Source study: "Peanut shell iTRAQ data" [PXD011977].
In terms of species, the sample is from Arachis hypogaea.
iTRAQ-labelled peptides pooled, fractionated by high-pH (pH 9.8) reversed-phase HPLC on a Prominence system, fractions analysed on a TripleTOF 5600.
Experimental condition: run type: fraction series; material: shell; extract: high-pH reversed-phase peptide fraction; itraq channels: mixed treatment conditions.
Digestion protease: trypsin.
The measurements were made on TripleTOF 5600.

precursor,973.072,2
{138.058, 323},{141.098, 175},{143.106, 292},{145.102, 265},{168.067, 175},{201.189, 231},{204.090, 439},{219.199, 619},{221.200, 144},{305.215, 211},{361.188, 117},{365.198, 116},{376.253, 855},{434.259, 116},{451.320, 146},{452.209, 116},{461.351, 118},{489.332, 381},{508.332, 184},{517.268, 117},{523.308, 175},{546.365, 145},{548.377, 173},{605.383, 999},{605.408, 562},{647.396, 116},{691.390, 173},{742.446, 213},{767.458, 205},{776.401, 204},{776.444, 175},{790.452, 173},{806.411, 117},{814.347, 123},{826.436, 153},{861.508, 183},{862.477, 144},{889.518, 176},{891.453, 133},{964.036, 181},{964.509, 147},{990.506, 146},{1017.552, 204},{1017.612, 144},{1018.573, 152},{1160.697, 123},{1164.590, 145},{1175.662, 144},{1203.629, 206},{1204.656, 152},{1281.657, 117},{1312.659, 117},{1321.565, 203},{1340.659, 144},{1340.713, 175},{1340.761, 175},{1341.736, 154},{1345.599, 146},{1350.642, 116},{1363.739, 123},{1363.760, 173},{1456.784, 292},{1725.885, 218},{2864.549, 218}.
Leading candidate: [+304.2054]-AIGTEIQWHPGK[+304.2054] (0.99)
Explained intensity: 32%
Fragment annotation: b1 376.25, y1 451.32, b2 489.33, y2 508.33, b3 546.37, y3 605.38, b4 647.40, y9-H2O++ 691.39, y4 742.45, b5 776.44, b6 889.52, precursor-H2O++ 964.04, y8-NH3 1281.66, b9 1340.71, y10 1456.78